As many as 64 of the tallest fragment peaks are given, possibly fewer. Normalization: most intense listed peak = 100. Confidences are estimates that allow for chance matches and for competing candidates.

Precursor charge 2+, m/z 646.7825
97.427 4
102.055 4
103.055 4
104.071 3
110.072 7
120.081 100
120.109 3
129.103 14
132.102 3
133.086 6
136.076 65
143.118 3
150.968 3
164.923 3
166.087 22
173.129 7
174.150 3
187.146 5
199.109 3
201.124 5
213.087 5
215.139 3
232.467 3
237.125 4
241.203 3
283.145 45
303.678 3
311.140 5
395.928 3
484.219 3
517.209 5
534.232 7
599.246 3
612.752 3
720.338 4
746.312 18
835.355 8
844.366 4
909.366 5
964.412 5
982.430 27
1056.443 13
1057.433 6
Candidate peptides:
1. FYFDRDPDAF [99%]
Chemical formula: C62H77N13O18; Monoisotopic mass: 1291.5510 Da; Error: -0.4 ppm; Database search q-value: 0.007; From protein: Voltage-gated potassium channel regulatory subunit KCNF1 (KCNF1, Q9H3M0); Position in protein: 77-86
Fragment matches: 166.087 [y1 +F], 237.125 [y2 +A], 720.338 [y6], 835.355 [y7 +D], 982.430 [y8 +F], 311.140 [b2 +FY], 844.366 [b6], 1056.443 [b8 +PD], 964.412 [y8-H2O], 283.145 [a2], 213.087 [DP internal], 484.219 [DRDP internal], 534.232 [FDRD internal], 120.081 [immonium F], 136.076 [immonium Y]

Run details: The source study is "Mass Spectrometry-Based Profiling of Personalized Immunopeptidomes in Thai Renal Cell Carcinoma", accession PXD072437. Sample species: Homo sapiens. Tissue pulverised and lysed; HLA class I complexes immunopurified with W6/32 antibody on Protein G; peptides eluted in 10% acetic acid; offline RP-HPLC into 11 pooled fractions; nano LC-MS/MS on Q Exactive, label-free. No protease digestion was performed before the peptides were measured. The instrument in this experiment was Q Exactive HF.